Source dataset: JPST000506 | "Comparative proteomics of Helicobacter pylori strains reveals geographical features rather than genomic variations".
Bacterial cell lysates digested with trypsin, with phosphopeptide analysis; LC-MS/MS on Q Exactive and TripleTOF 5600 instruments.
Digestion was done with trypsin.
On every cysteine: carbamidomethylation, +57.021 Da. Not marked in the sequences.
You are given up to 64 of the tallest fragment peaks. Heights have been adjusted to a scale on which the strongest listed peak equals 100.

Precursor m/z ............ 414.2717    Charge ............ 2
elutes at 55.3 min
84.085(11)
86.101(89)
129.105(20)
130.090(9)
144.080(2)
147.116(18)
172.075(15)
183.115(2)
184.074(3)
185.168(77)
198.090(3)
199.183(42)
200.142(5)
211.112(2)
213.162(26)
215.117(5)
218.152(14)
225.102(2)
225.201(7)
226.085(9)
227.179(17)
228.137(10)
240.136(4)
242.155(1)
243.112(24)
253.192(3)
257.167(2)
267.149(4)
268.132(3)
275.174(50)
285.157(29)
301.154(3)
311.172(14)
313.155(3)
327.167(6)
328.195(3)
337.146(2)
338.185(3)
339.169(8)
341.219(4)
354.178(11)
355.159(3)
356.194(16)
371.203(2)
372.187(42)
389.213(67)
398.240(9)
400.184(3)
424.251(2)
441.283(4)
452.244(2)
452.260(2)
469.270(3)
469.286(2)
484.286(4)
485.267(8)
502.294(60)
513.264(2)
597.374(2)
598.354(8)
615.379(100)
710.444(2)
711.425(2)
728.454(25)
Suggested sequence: VLIINGAK 99%
Modifications: none
Chemical formula: C38H70N10O10
Calculated mass: 826.5276 Da
Precursor mass error: +1.5 ppm
Share of listed intensity explained: 62%
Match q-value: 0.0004
Measured neutral mass: 826.529 Da
Order not shown by the fragments: none
Matched peaks: 147.116 = y1; 185.168 = a2; 200.142 = y2-18; 213.162 = b2; 218.152 = y2; 243.112 = internal-NGA; 275.174 = y3; 285.157 = internal-ING; 341.219 = internal-IIN; 356.194 = internal-INGA; 371.203 = y4-18; 372.187 = y4-17; 389.213 = y4; 398.240 = internal-IING; 485.267 = y5-17; 502.294 = y5; 598.354 = y6-17; 615.379 = y6; 728.454 = y7